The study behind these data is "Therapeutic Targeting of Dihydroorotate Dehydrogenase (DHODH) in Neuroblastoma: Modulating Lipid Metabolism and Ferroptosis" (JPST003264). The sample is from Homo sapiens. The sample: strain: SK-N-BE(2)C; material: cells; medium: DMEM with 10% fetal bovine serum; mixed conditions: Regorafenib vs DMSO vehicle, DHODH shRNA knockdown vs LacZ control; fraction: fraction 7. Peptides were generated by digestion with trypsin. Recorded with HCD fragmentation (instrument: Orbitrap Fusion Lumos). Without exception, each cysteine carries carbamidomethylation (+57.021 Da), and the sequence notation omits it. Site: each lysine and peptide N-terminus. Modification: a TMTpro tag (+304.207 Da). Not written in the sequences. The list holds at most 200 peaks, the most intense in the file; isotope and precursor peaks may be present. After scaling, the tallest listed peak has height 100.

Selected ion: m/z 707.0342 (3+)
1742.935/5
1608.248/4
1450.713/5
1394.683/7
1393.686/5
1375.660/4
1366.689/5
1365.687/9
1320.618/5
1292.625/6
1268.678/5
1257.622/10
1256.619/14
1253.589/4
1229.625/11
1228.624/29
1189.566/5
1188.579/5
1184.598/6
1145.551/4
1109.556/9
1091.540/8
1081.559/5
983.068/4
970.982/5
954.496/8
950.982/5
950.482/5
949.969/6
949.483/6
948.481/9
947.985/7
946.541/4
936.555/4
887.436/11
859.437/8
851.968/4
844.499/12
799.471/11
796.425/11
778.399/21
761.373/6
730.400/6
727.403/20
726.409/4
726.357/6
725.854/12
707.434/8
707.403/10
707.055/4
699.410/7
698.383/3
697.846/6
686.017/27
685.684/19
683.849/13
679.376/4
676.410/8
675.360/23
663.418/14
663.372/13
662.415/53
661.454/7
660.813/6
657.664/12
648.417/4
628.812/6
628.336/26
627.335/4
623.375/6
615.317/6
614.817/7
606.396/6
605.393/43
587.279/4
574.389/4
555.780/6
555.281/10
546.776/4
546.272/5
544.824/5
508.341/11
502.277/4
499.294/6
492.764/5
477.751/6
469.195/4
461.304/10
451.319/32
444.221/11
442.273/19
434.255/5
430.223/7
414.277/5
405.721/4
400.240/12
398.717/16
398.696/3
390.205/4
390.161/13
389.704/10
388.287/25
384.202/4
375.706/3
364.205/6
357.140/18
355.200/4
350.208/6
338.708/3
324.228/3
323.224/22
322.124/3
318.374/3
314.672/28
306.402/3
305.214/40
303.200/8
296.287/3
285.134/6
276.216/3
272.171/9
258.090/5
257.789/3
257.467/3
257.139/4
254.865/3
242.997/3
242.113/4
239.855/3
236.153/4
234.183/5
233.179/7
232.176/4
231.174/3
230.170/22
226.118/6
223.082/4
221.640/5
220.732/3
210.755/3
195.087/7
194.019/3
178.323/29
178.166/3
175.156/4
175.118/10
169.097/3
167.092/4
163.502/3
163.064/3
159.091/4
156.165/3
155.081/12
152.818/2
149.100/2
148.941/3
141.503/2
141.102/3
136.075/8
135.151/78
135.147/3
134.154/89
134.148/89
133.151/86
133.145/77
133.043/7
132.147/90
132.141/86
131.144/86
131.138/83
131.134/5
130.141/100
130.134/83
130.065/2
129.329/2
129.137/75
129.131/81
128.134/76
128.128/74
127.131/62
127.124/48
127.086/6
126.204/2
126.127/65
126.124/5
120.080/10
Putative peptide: RSDDM(ox)FTFHGPGK
Posterior probability: 99%
Modifications: oxidation on M5
Elemental formula: C81[13C]14H145N21[15N]4O27S
Theoretical neutral mass: 2118.0814 Da
Bonds covered: 8 of 12
Protein: E3 SUMO-protein ligase RanBP2 (RANBP2, P49792)
Protein's organism: Homo sapiens
Measured neutral mass: 2118.081 Da
Residues whose order the peaks leave open: R1-D3, M5-T7
Explained peaks: reporter at 130.14 | reporter at 132.15 | reporter at 134.15 | reporter at 134.15 | reporter at 131.14 | reporter at 132.14 | reporter at 133.15 | reporter at 131.14 | reporter at 130.13 | reporter at 129.13 | reporter at 135.15 | reporter at 133.15 | reporter at 128.13 | reporter at 129.14 | reporter at 128.13 | reporter at 126.13 | reporter at 127.13 | y4 at 662.42 | reporter at 127.12 | y3 at 605.39 | whole tag at 305.21 | y1 at 451.32 | b4 at 778.40 | y4+i at 663.42 | b8-64 at 1256.62 | b3 at 663.37 | y5(2+) at 400.24 | y5 at 799.47 | y2 at 508.34 | imm(F) at 120.08 | b4(2+) at 389.70 | b8-64+i at 1257.62 | b7-64 at 1109.56 | y3(2+) at 303.20 | b9-64+i at 1394.68 | a8 at 1292.63 | y3+i at 606.40 | b4-17 at 761.37 | b8(2+) at 660.81 | b8 at 1320.62 | reporter at 131.13 | reporter at 126.12 | b9-64 at 1393.69 | y6 at 946.54 | b7(2+) at 587.28 | b4(2+)+i at 390.21 | reporter at 135.15